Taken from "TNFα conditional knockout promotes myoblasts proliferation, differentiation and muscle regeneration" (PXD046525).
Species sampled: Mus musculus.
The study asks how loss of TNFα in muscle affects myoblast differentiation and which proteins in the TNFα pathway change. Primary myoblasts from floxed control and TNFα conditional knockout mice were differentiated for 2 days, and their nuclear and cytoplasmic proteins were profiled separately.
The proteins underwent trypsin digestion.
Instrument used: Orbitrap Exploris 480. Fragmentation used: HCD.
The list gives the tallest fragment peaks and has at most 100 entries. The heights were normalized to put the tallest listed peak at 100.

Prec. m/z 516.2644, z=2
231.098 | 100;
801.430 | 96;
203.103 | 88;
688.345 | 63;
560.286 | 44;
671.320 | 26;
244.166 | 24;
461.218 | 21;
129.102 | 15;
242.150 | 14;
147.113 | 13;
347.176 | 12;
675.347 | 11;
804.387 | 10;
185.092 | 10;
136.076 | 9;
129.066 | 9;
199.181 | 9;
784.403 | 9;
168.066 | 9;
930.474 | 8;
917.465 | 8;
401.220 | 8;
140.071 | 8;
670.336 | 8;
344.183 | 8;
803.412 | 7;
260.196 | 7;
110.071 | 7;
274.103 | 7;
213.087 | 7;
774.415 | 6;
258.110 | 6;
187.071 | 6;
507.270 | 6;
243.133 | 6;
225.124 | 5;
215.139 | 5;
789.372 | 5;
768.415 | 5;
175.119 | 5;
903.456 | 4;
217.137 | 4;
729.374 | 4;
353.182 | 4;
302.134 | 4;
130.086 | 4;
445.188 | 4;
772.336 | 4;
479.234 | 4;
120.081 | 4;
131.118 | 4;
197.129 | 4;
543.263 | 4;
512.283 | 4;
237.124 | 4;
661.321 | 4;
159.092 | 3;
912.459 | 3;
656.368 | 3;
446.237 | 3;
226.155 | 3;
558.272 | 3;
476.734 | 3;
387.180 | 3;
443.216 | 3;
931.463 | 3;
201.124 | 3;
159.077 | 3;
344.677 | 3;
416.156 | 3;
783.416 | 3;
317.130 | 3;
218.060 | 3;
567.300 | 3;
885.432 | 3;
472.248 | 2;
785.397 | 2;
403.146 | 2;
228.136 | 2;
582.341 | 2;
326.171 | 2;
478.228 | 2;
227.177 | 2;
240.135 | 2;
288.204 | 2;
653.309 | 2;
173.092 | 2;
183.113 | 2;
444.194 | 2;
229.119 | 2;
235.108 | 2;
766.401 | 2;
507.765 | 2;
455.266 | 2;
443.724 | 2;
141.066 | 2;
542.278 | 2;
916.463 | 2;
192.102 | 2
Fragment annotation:
147.113 → y1 +K
244.166 → y2 +P
347.176 → y3 +C
461.218 → y4 +N
560.286 → y5 +V
688.345 → y6 +Q
344.677 → y6 2+
801.430 → y7 +I
401.220 → y7 2+
930.474 → y8 +E
231.098 → b2 +TE
344.183 → b3 +I
129.102 → y1-H2O
130.086 → y1-NH3
226.155 → y2-H2O
444.194 → y4-NH3
543.263 → y5-NH3
671.320 → y6-NH3
784.403 → y7-NH3
912.459 → y8-H2O
213.087 → b2-H2O
326.171 → b3-H2O
203.103 → a2
215.139 → int. EI-CO
218.060 → int. NC
225.124 → int. EI-H2O
228.136 → int. QV
242.150 → int. IQ
243.133 → int. EI
317.130 → int. VNC
445.188 → int. QVNC
455.266 → int. IQVN
Peptide: TEIQVNCPK
Match confidence: 99%
Modified residues: none
Theoretical neutral mass: 1030.5117 Da
Precursor error: +2.4 ppm
Intensity explained: 67%
From protein: Synaptophysin-like protein 1 (Sypl1, O09117)
Position in protein: 58-66
Measured neutral mass: 1030.514 Da
Order not fixed by the main ion series: none